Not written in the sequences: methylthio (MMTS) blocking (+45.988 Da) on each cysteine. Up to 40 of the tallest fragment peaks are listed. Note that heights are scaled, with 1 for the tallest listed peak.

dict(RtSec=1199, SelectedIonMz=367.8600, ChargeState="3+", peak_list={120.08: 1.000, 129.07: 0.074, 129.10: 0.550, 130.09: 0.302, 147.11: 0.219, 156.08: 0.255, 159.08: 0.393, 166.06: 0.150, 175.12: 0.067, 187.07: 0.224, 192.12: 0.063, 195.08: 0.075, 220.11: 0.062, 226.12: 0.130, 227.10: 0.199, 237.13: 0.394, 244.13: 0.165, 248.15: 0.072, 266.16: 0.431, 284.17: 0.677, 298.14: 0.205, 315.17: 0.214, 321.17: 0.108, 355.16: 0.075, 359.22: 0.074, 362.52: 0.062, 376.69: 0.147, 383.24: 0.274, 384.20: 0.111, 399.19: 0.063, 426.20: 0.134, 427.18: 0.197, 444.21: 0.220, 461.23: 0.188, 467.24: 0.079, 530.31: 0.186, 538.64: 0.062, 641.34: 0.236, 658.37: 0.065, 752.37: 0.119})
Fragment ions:
120.08 imm(F)
284.17 y2
129.10 y1-H2O
266.16 y2-H2O
237.13 internal VH
159.08 internal DA-CO
130.09 y1-NH3
383.24 y3
641.34 y5-NH3
187.07 internal DA
444.21 b4
147.11 y1
315.17 b3
298.14 b3-NH3
227.10 b2-NH3
427.18 b4-NH3
530.31 y4
244.13 b2
426.20 b4-H2O
226.12 b2-H2O
384.20 internal FVH
321.17 y5-NH3^2
658.37 y5
192.12 y3^2
Suggested sequence: KDAEQFVHK
Reliability: very strong
Modified residues: none | Elemental formula: C49H76N14O15 | Error: -3.0 ppm | Matched intensity: 80% | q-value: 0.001 | Order not shown by the fragments: K1-D2

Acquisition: Sample species: Marchantia polymorpha. Digestion of the proteins employed trypsin. Instrument: Orbitrap Exploris 480, HCD.